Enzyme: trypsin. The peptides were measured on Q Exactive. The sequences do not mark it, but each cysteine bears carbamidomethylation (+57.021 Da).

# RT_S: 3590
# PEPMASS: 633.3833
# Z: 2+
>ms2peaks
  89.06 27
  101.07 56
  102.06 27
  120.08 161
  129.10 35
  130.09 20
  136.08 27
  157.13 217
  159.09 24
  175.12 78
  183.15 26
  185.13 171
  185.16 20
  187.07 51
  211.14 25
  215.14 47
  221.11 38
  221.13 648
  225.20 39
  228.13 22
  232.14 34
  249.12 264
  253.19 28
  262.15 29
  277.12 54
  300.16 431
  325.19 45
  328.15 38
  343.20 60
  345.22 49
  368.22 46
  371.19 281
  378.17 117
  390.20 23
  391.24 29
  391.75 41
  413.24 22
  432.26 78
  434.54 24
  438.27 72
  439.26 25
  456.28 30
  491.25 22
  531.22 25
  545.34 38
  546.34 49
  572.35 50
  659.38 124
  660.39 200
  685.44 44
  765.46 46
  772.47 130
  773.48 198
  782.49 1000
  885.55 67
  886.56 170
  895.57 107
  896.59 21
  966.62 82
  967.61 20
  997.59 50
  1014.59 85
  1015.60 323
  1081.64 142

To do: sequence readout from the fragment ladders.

Taking the precursor at m/z 633.3833 with its charge of 2+, we get a neutral mass of 1264.752 Da.

The y ladder begins at 19.018 (water plus a proton) and is read from the C-terminus:
y1 175.12: +156.10 = R
y2 232.14: +57.02 = G
y3 345.22: +113.08 = L/I
y5 572.35: +227.13 = a gap that could be A + R, or L/I + N, or Q + V
y6 685.44: +113.09 = L/I
y7 782.49: +97.05 = P
y8 895.57: +113.08 = L/I
y9 966.62: +71.05 = A
y10 1081.64: +115.02 = D
Interval from the last y ion to the full peptide (MH+): 184.12 = a gap that could be A + L/I

Reading from the N-terminal end, the b series starts at a proton (1.007):
b2 185.13: +184.12 = a gap that could be A + L/I
b3 300.16: +115.03 = D
b4 371.19: +71.03 = A

Result: [gap 184.12]DALPL[gap 227.13]LGR, incomplete where a mass is shown. Mass does not tell L from I, so L stands for either.

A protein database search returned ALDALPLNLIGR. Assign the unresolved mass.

Gap 184.12 -> AL (184.121)
Gap 227.13 -> NL (227.127)
Its calculated mass is 1264.750 Da, and the precursor gives 1264.752.

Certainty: secure
Ion assignments: y7 782.49 | b3 300.16 | b4 371.19 | a2 157.13 | b2 185.13 | y10 1081.64 | y8 895.57 | y9 966.62 | y1 175.12 | internal-LPLN 438.27 | a4 343.20 | internal-DA 187.07 | y5 572.35 | y3 345.22 | y7-NH3 765.46 | internal-PLN 325.19 | y6 685.44 | y7++ 391.75 | y2 232.14 | internal-LP-CO 183.15 | internal-LP 211.14 | internal-LDAL 413.24 | internal-LN 228.13